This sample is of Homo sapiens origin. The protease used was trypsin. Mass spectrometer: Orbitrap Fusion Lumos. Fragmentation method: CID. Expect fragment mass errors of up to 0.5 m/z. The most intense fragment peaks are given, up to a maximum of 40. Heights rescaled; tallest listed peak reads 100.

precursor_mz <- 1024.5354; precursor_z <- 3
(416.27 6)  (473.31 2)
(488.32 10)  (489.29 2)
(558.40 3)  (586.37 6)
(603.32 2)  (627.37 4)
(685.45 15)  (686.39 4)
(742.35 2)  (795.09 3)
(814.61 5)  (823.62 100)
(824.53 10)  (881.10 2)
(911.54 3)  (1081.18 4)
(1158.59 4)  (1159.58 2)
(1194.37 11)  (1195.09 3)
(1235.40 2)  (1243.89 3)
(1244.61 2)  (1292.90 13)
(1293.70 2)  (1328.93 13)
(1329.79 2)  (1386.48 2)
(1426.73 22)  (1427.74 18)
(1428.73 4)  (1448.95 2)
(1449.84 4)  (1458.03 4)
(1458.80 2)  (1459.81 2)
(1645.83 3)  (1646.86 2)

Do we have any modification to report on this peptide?
Yes, this peptide has a TMT 6/10/11-plex tag on the N-terminus and a TMT 6/10/11-plex tag on K14.

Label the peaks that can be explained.
488.32 -> y4 | 603.32 -> y5 +D | 795.09 -> y12^2+ | 1645.83 -> y13 +G | 823.62 -> y13^2+ | 881.10 -> y14^2+ +D | 1081.18 -> y17^2+ +TWI | 1194.37 -> y19^2+ +PE | 1243.89 -> y20^2+ +V | 1328.93 -> y22^2+ +GI | 1386.48 -> y23^2+ +D | 416.27 -> b2 +(tmt)-AD | 473.31 -> b3 +G | 586.37 -> b4 +I | 685.45 -> b5 +V | 911.54 -> b7 +PE | 1426.73 -> b11 | 1292.90 -> b20^2+ | 558.40 -> a4 | 489.29 -> y4 isotope | 686.39 -> b5 isotope | 1427.74 -> b11 isotope | 1646.86 -> y13 isotope

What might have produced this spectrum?
(tmt)-ADGIVPETWIDGPK(tmt)DTSVEDALER
P(correct): 99%
Other candidates: none

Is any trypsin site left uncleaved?
The sequence shows 1: after K14.

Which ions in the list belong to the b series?
b2, b3, b4, b5, b7, b11 and b20.